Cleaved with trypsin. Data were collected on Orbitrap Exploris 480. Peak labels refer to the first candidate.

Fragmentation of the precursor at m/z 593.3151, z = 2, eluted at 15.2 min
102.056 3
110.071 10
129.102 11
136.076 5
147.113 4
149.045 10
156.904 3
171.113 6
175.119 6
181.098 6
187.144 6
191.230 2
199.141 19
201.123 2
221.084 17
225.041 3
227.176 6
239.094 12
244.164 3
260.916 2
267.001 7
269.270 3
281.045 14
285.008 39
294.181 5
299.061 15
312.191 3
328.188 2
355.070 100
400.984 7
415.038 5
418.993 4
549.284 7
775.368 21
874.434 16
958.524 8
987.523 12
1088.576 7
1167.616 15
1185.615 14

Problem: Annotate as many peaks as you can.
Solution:
y7	775.368
y8	874.434
parent	1185.615
y9	987.523
y10	1088.576
b2-H2O	181.098
a2	171.113
y1	175.119
b3-H2O	294.181
b3	312.191
imm. E	102.056

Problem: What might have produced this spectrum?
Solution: {"PTIVTNAEGQR": 0.99}